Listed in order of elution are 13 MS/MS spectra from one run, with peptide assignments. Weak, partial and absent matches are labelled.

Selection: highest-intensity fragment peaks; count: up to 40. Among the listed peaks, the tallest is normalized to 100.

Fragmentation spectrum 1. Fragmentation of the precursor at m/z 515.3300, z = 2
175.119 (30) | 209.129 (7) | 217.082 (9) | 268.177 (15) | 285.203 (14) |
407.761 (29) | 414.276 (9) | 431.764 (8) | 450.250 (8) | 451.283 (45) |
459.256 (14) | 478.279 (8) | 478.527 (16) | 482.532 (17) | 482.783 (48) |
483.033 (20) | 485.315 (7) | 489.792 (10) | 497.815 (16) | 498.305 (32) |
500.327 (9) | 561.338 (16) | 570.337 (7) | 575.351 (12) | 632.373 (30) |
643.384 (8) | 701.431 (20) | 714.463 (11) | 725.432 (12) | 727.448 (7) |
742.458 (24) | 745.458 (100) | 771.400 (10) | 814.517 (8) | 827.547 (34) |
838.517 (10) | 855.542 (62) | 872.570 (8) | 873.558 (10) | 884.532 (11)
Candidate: KRLASSVLR 99%
Bond coverage: 7 of 8
Organism: Homo sapiens
Peak labels:
175.119	y1
561.338	y5
632.373	y6
745.458	y7
451.283	y8(2+)
285.203	b2
643.384	b6
742.458	b7
855.542	b8
727.448	y7-H2O
884.532	y8-NH3
268.177	b2-NH3
725.432	b7-NH3
838.517	b8-NH3
714.463	a7
827.547	a8

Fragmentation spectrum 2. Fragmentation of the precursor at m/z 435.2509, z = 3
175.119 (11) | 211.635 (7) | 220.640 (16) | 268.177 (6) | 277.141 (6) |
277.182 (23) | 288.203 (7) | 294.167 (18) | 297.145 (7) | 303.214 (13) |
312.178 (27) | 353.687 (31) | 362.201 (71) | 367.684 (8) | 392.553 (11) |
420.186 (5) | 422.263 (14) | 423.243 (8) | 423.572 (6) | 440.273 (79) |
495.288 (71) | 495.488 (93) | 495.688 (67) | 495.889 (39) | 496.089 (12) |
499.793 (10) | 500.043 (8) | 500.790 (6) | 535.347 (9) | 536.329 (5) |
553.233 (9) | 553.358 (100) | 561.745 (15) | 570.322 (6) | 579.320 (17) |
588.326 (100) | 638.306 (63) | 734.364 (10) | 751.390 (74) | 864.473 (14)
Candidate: FRYNGLIHRK 99%
Bond coverage: 6 of 9
Organism: Homo sapiens
Peak labels:
303.214	y2
440.273	y3
220.640	y3(2+)
553.358	y4
277.182	y4(2+)
500.790	y8(2+)
638.306	b5
751.390	b6
864.473	b7
579.320	b9(2+)
422.263	y3-H2O
423.243	y3-NH3
535.347	y4-H2O
536.329	y4-NH3
734.364	b6-NH3
367.684	b6-NH3(2+)
294.167	int HR

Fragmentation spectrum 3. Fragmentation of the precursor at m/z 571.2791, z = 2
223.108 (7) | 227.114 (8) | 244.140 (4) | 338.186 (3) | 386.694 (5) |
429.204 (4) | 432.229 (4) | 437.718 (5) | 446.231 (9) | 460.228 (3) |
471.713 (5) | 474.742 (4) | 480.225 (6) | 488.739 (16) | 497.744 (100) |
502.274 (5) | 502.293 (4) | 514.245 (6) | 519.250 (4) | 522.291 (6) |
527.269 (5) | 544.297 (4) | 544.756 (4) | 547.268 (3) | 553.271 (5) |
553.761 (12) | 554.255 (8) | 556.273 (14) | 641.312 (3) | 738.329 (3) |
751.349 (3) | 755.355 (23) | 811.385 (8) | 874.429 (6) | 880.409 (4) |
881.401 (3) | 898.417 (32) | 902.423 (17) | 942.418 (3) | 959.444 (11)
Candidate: SRSGRGGNFGF 99%
Bond coverage: 6 of 10
Organism: Homo sapiens
Peak labels:
223.108	y2
811.385	y8
898.417	y9
244.140	b2
544.297	b5
386.694	b8(2+)
460.228	b9(2+)
488.739	b10(2+)
880.409	y9-H2O
519.250	y10-NH3(2+)
227.114	b2-NH3
527.269	b5-NH3
641.312	b7-NH3
755.355	b8-NH3
902.423	b9-NH3
959.444	b10-NH3
480.225	b10-NH3(2+)

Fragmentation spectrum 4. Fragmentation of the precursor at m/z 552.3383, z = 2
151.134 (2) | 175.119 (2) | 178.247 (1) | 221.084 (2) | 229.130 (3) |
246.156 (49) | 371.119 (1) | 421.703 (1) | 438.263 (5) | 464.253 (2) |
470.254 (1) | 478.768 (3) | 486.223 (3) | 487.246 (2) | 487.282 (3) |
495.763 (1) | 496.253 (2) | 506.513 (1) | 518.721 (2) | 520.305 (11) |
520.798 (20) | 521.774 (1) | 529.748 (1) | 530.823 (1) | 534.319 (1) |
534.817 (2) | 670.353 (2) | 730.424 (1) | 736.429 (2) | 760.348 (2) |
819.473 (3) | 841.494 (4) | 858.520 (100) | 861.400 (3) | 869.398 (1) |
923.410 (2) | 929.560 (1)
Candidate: KRLVVFDAR 90%
Bond coverage: 3 of 8
Organism: Homo sapiens
Peak labels:
175.119	y1
246.156	y2
819.473	y7
858.520	b7
929.560	b8
229.130	y2-NH3
841.494	b7-NH3

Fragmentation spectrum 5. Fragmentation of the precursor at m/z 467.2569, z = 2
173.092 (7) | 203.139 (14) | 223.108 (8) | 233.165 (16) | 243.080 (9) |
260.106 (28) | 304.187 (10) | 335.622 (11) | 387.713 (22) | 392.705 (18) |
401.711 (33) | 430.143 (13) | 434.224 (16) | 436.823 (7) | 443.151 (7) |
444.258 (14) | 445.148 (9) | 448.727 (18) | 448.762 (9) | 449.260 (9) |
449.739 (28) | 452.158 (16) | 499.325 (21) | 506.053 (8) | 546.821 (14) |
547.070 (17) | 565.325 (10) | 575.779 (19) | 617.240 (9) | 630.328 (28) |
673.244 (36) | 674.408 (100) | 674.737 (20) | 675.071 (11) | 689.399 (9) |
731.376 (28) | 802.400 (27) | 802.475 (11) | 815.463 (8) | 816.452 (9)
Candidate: MQKEITAL 95%
Bond coverage: 4 of 7
Peak labels:
203.139	y2
304.187	y3
674.408	y6
260.106	b2
630.328	b5
731.376	b6
401.711	b7(2+)
243.080	b2-NH3
392.705	b7-H2O(2+)
173.092	int TA

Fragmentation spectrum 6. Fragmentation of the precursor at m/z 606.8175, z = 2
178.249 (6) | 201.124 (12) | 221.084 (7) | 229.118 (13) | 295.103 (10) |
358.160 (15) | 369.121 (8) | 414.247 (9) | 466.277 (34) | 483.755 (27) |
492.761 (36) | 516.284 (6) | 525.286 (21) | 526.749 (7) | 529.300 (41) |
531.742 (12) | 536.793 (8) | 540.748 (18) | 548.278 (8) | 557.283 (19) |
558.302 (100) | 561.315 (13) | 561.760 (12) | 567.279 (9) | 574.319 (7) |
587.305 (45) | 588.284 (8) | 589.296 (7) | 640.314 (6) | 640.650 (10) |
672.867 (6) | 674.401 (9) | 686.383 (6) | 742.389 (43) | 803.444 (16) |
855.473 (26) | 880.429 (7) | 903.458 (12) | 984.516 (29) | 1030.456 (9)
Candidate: VEELFERKY 99%
Bond coverage: 7 of 8
Organism: Homo sapiens
Peak labels:
466.277	y3
742.389	y5
855.473	y6
984.516	y7
492.761	y7(2+)
557.283	y8(2+)
229.118	b2
358.160	b3
903.458	b7
516.284	b8(2+)
483.755	y7-H2O(2+)
548.278	y8-H2O(2+)
201.124	a2
414.247	int ERK
561.315	int FERK

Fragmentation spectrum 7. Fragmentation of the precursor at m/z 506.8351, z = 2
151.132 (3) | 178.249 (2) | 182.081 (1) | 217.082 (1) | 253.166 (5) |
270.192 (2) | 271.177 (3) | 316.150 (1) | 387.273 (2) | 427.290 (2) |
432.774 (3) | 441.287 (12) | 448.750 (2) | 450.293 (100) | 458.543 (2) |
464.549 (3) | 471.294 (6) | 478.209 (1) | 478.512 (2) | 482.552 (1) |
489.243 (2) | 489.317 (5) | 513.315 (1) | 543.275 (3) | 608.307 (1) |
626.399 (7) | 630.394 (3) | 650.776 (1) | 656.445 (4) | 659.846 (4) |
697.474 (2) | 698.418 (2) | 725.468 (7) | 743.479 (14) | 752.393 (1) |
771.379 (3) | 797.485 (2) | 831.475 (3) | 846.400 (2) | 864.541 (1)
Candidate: unknown
Seems to contain ions of: LRSGVIVRL/2 at m/z 506.83, with b2 270.192, y3 387.273, b5 513.315, b6 626.399, y6 656.445, b7 725.468, y7 743.479

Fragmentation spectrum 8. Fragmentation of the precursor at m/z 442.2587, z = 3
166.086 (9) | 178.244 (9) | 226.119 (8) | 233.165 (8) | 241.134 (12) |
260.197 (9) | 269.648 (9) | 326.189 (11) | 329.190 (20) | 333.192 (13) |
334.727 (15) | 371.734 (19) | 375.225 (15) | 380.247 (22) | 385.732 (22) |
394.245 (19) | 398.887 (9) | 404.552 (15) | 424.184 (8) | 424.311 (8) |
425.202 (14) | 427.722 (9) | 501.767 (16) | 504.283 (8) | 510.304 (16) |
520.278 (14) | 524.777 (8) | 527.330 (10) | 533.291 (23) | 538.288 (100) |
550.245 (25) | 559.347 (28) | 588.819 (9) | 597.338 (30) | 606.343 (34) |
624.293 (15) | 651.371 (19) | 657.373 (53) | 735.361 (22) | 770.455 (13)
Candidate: KRLEFLYDKL 99%
Bond coverage: 6 of 9
Organism: Homo sapiens
Peak labels:
260.197	y2
375.225	y3
538.288	y4
269.648	y4(2+)
651.371	y5
326.189	y5(2+)
527.330	b4
394.245	b6(2+)
533.291	b8(2+)
597.338	b9(2+)
520.278	y4-H2O
510.304	b4-NH3
657.373	b5-NH3
329.190	b5-NH3(2+)
770.455	b6-NH3
385.732	b6-NH3(2+)
524.777	b8-NH3(2+)
588.819	b9-NH3(2+)

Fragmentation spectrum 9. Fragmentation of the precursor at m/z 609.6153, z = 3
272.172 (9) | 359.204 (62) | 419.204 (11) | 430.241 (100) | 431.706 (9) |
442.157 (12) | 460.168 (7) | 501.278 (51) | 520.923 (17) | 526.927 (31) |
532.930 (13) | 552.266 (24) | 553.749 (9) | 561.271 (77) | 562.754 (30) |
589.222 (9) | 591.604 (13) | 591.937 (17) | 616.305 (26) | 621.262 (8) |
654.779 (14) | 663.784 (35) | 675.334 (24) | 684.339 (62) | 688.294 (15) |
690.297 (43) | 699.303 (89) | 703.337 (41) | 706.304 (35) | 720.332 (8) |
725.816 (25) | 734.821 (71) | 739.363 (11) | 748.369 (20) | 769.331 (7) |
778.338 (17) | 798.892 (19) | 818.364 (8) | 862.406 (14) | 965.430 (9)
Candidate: DDTQFVRFDSDAASPR 99%
Bond coverage: 12 of 15
Peak labels:
272.172	y2
359.204	y3
430.241	y4
501.278	y5
616.305	y6
703.337	y7
818.364	y8
965.430	y9
561.271	y10(2+)
684.339	y12(2+)
748.369	y13(2+)
798.892	y14(2+)
532.930	y14(3+)
460.168	b4
706.304	b6
862.406	b7
431.706	b7(2+)
562.754	b9(2+)
663.784	b11(2+)
699.303	b12(2+)
734.821	b13(2+)
778.338	b14(2+)
552.266	y10-H2O(2+)
675.334	y12-H2O(2+)
739.363	y13-H2O(2+)
442.157	b4-H2O
589.222	b5-H2O
688.294	b6-H2O
553.749	b9-H2O(2+)
654.779	b11-H2O(2+)
690.297	b12-H2O(2+)
725.816	b13-H2O(2+)
769.331	b14-H2O(2+)
419.204	int RFD

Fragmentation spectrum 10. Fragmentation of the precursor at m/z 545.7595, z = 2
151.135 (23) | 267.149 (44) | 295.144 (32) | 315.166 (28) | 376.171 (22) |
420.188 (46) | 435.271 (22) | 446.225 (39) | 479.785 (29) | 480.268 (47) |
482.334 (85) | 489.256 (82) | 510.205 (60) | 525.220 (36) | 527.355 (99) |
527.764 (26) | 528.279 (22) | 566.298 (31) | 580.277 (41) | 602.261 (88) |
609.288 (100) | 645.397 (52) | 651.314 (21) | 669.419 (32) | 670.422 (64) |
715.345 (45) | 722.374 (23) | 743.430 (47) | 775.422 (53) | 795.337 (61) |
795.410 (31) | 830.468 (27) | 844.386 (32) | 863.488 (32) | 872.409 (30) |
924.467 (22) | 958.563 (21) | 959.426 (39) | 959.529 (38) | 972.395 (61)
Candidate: FAYGYIEDL 95%
Bond coverage: 4 of 8
Organism: Homo sapiens
Peak labels:
376.171	y3
489.256	y4
872.409	y7
602.261	b5
715.345	b6
844.386	b7
Apparently also in the isolation window: ALALIYNEAL/2 at m/z 545.81, with y4 446.225, b5 482.334, y5 609.288, b6 645.397, y6 722.374

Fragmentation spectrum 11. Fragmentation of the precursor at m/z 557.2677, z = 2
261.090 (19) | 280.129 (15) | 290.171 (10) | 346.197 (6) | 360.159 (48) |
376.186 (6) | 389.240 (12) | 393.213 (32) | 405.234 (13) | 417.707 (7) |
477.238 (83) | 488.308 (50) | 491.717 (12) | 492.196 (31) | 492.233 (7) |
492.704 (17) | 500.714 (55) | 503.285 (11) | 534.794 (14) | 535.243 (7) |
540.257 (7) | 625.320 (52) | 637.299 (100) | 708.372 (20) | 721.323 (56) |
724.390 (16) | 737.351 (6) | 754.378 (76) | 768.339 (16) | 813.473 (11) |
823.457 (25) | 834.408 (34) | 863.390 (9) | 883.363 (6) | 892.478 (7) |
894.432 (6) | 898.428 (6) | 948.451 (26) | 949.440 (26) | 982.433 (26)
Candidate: TYPAGFMDVI 90%
Bond coverage: 4 of 9
Peak labels:
346.197	y3
477.238	y4
637.299	b6
768.339	b7
883.363	b8
982.433	b9
Apparently also in the isolation window: MEVPTYLNF/2 at m/z 557.27, with b2 261.090, y2 280.129, b3 360.159, y3 393.213, b6 721.323, y6 754.378, b7 834.408, b8 948.451

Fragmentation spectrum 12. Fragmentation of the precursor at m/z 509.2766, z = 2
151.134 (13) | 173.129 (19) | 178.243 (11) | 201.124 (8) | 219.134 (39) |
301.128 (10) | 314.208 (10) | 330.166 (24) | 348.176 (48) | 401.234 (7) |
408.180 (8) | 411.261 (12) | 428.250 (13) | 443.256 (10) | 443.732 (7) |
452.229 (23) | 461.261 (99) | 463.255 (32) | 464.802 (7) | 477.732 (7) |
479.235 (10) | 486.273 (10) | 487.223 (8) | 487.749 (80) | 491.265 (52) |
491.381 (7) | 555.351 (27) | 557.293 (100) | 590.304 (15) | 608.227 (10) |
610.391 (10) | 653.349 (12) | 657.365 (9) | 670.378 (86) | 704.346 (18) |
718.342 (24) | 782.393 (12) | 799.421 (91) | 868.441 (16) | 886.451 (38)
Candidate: SLLNEIESI 99%
Bond coverage: 7 of 8
Organism: Homo sapiens
Peak labels:
219.134	y2
348.176	y3
461.261	y4
590.304	y5
704.346	y6
201.124	b2
314.208	b3
428.250	b4
557.293	b5
670.378	b6
799.421	b7
886.451	b8
330.166	y3-H2O
653.349	b6-NH3
782.393	b7-NH3
868.441	b8-H2O
173.129	a2

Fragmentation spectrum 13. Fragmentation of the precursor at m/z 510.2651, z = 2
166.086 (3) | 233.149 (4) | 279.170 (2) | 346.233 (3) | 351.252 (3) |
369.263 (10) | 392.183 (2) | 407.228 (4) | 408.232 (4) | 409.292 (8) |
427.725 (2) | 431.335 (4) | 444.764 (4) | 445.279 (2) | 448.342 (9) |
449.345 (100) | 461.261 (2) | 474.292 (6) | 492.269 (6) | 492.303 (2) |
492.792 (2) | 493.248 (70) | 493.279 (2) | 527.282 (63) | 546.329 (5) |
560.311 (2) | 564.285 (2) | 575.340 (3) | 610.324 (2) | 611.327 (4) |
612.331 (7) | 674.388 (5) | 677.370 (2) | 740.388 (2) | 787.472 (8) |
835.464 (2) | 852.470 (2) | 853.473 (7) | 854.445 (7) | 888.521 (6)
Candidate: NEIGIPMVF 90%
Bond coverage: 2 of 8
Organism: Homo sapiens
Peak labels:
166.086	y1
493.248	y4
527.282	b5
854.445	b8

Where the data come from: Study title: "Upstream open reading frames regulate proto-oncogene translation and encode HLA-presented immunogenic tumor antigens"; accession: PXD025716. Origin (species): Homo sapiens. Recorded for this sample: material: CD34-enriched hematopoietic progenitor cells from mobilized blood; clinical group: benign (no hematological malignancy); extract: HLA class I peptides (W6/32 immunoaffinity); method: nano-LC-MS/MS, Orbitrap Fusion Lumos, CID, positive. Peptides analyzed as is, no protease digest. The fragmentation method was CID.